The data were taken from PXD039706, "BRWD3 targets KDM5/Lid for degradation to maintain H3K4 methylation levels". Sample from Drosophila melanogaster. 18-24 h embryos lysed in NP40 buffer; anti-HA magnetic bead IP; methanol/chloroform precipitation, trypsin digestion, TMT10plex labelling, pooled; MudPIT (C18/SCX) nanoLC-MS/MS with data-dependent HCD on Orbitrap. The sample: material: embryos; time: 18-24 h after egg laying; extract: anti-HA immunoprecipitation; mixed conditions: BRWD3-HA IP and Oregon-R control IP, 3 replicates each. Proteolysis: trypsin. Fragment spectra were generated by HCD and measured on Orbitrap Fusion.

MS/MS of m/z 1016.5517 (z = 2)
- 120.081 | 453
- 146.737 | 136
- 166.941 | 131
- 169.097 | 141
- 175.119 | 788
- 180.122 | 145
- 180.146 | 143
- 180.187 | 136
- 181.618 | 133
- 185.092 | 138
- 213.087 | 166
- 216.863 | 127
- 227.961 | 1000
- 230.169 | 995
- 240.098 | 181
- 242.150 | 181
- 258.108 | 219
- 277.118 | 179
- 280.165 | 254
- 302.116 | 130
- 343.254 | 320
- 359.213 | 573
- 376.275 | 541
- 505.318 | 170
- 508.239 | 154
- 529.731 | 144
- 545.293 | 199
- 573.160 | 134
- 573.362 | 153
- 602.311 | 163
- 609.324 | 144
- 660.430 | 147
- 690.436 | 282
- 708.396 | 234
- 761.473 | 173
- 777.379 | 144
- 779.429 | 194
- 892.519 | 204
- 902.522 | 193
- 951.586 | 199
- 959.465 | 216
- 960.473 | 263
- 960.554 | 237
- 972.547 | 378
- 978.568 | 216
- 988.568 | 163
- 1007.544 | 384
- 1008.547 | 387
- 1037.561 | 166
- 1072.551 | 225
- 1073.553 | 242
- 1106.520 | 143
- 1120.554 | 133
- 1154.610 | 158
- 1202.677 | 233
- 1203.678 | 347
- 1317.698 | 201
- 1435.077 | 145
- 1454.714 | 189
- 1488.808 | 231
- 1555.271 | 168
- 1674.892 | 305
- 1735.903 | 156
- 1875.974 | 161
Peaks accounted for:
175.119,y1
960.554,y8
1202.677,y10
1317.698,y11
359.213,b1
545.293,b2
602.311,b3
959.465,b6
1072.551,b7
1007.544,precursor-18^2
120.081,imm. F
230.169,intact tag
1073.553,b7+i
Proposed sequence: [TMT6plex]-EWGIDEIPSIVLFER
Est. probability: 99%
Modifications: a TMT 6/10/11-plex tag on the N-terminus | Cleavages seen: 8 of 14 | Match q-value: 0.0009 | Measured neutral mass: 2031.089 Da | Order not fixed by the main ion series: P8-E14